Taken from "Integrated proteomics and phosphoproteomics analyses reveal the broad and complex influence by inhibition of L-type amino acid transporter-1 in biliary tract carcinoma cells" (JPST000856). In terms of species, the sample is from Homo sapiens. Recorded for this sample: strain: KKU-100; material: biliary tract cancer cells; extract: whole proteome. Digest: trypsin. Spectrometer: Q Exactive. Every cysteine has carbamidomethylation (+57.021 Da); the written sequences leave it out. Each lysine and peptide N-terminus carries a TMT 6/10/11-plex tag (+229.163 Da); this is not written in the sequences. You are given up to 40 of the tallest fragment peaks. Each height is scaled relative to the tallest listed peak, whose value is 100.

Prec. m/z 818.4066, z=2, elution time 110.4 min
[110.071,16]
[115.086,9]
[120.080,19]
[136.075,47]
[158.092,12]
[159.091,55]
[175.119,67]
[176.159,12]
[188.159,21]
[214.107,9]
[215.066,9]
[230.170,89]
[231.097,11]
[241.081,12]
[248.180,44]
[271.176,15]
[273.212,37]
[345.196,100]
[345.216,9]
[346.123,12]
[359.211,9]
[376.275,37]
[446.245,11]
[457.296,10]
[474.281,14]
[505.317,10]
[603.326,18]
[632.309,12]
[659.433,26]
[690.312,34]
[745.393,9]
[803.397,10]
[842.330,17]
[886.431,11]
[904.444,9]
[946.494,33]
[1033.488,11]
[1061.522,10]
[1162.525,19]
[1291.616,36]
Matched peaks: 158.092 = y1-NH3, 159.091 = immonium W, 175.119 = y1, 230.170 = intact tag, 231.097 = internal TE, 271.176 = y2-NH3, 345.196 = b1, 346.123 = internal TED, 446.245 = b2, 474.281 = y3, 603.326 = y4, 690.312 = b4, 803.397 = b5, 886.431 = b6-H2O, 904.444 = b6, 946.494 = y7, 1033.488 = b7, 1061.522 = y8, 1162.525 = b8, 1291.616 = y10
Ranked matches:
- N[Deamidated]TEDLTEEWLR: confident
Modified residues: deamidation on N1
Elemental formula: C68[13C]4H111N16[15N]O26
Calculated mass: 1634.7991 Da
Explained intensity: 61%
Measured neutral mass: 1634.799 Da